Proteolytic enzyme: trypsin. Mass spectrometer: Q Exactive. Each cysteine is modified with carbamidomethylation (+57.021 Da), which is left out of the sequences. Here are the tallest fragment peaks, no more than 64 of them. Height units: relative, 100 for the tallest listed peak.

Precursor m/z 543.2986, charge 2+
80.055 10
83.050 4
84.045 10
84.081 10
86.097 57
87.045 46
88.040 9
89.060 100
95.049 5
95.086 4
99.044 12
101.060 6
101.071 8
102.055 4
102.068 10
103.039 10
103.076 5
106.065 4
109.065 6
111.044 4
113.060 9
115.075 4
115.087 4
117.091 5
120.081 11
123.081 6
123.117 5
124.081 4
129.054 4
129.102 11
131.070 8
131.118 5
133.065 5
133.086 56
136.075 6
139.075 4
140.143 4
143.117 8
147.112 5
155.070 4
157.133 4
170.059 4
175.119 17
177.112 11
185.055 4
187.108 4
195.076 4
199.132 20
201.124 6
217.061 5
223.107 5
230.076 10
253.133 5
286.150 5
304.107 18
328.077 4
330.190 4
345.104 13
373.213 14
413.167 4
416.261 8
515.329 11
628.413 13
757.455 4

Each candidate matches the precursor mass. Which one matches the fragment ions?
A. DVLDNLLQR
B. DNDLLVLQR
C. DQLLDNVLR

Best fit: B

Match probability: 0.99
Interpreted peaks: 84.05 Imm-Q-17, 86.10 Imm-L/I, 88.04 a1, 101.07 Imm-Q, 175.12 y1, 230.08 b2, 286.15 y2-17, 328.08 b3-17, 345.10 b3, 416.26 y3, 515.33 y4, 628.41 y5